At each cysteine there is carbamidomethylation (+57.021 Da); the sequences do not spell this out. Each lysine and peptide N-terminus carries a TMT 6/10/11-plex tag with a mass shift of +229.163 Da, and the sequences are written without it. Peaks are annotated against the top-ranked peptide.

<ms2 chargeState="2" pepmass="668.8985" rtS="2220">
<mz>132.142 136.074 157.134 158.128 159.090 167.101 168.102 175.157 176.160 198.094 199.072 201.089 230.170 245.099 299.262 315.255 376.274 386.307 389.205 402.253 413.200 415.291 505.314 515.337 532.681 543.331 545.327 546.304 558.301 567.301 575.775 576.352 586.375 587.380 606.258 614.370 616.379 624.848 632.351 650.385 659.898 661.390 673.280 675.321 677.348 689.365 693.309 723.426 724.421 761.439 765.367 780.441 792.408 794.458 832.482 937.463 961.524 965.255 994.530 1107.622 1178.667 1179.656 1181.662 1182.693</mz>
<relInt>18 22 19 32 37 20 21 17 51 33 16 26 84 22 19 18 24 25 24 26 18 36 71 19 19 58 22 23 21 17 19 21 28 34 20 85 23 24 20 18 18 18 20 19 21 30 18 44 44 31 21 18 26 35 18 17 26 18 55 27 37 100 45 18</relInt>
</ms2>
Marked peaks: 230.17 [cleaved tag] | 315.26 [a1] | 376.27 [y1] | 505.31 [y2] | 515.34 [a3] | 543.33 [b3] | 576.35 [y3] | 586.38 [a4] | 614.37 [b4] | 659.90 [prec-H2O++] | 723.43 [y4] | 761.44 [b5] | 794.46 [y5] | 832.48 [b6] | 961.52 [b7] | 994.53 [y7]
Call: LAEAFAEK 99%
Mods: only the fixed ones; Precursor mass error: +1.5 ppm; Explained intensity: 34%; Bond coverage: 6 of 7; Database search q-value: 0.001; Observed mass: 1335.782 Da; Order taken from the database: A2-E3

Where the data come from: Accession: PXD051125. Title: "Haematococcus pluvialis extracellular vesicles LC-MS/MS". Sample conditions: organism: Haematococcus pluvialis; material: extracellular vesicles from culture medium; treatment: high light (350 µmol/m2/s) and sodium acetate (45 mM) stress; extract: exosome protein extraction kit, tryptic peptides; method: TMT labelling, HPLC fractionation, LC-MS/MS. The digest was prepared with trypsin.